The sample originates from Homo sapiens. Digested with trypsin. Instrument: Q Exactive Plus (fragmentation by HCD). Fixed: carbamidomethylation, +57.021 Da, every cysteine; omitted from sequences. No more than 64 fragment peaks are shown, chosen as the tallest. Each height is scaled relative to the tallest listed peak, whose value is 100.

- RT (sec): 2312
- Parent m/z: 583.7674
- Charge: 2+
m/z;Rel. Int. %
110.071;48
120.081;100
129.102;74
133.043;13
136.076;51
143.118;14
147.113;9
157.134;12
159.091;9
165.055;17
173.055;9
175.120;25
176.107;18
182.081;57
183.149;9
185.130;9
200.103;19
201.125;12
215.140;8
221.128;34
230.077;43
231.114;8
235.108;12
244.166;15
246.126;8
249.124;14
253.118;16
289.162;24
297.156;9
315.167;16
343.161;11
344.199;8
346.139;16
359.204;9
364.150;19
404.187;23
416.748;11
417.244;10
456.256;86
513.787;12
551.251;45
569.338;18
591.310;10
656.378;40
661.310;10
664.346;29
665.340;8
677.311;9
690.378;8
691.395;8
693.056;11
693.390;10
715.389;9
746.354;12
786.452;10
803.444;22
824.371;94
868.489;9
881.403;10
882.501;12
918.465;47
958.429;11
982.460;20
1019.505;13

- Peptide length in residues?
  It contains 11 residues.

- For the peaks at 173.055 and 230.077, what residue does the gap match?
  A difference of 57.022 is observed; it matches glycine (G), residue mass 57.021.

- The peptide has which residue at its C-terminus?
  Arginine, i.e. R.

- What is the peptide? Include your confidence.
  1. DGGICIFN(+0.98)GGR (99%)

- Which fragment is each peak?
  [(120.081, "imm. F"), (824.371, "y7"), (551.251, "y5"), (230.077, "b3"), (664.346, "y6"), (175.120, "y1"), (289.162, "y3"), (404.187, "y4"), (315.167, "a4"), (133.043, "imm. C(cam)"), (343.161, "b4"), (173.055, "b2")]

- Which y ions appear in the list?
  y1, y3, y4, y5, y6 and y7.

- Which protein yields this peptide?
  F-box only protein 11 (FBXO11, Q86XK2), residues 732 to 742.

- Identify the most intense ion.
  What appears at m/z 120.081 is imm. F, namely the immonium ion of phenylalanine.